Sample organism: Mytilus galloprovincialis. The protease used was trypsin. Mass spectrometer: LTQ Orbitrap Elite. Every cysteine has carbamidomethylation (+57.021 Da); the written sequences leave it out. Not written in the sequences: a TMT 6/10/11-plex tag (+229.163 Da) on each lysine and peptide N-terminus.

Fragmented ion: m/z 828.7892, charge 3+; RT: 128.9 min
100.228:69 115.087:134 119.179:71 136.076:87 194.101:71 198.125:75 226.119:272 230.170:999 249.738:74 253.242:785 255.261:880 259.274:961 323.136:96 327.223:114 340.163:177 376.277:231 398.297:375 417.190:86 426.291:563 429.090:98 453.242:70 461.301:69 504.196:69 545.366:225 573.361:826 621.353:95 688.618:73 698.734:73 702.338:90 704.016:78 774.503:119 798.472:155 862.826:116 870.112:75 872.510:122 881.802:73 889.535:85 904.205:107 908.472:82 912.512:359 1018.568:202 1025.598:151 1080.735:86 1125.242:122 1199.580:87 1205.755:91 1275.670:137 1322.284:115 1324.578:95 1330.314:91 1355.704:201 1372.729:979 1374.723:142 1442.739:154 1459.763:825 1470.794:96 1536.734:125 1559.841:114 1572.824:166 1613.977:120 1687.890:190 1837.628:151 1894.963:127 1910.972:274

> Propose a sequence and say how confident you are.
PVFPQNLSPEQEDELRK
Match probability: 99%

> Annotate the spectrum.
internal PQ-CO (198.125) | internal PQ (226.119) | intact tag (230.170) | b1 (327.223) | internal PQN (340.163) | y1 (376.277) | a2 (398.297) | b2 (426.291) | internal PQNL (453.242) | a3 (545.366) | b3 (573.361) | y4 (774.503) | b5 (798.472) | y5-NH3 (872.510) | y5 (889.535) | b6 (912.512) | y6 (1018.568) | b7 (1025.598) | y8 (1275.670) | y9-NH3 (1355.704) | y9 (1372.729) | y10-NH3 (1442.739) | y10 (1459.763) | y11 (1572.824) | y14-NH3 (1894.963)